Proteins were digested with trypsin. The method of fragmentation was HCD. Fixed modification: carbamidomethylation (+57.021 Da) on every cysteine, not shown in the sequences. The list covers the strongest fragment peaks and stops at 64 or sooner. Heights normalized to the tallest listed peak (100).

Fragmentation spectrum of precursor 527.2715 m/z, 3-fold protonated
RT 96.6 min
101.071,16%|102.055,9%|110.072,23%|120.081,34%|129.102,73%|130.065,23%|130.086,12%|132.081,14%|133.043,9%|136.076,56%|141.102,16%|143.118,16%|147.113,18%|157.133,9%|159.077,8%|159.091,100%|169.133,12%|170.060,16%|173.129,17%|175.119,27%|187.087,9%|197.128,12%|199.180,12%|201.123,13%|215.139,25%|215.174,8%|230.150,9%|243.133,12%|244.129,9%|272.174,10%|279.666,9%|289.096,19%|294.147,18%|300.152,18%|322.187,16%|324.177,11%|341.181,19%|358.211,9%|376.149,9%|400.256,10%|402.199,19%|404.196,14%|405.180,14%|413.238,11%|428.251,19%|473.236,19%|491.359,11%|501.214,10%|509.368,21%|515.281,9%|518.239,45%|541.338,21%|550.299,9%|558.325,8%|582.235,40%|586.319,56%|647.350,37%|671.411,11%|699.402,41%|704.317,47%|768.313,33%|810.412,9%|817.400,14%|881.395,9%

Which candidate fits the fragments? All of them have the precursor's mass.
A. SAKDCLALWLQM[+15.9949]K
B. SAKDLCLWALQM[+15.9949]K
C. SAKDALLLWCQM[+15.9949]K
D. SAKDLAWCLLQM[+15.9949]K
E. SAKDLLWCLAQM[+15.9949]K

Answer: C
Matched ions (b and y): 4 for A, 5 for B, 10 for C, 6 for D and 5 for E.

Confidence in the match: confident
Peak assignments: 147.113 y1 | 294.147 y2 | 582.235 y4 | 768.313 y5 | 881.395 y6 | 159.077 b2 | 402.199 b4 | 473.236 b5 | 586.319 b6 | 699.402 b7 | 129.102 y1-H2O | 130.086 y1-NH3 | 230.150 y2-CH4SO | 358.211 y3-CH4SO | 404.196 y3-H2O | 405.180 y3-NH3 | 518.239 y4-CH4SO | 704.317 y5-CH4SO | 376.149 y5-NH3^2 | 817.400 y6-CH4SO | 558.325 a6 | 671.411 a7 | 300.152 int DAL | 413.238 int DALL | 428.251 int KDAL | 101.071 imm Q | 133.043 imm C(cam) | 159.091 imm W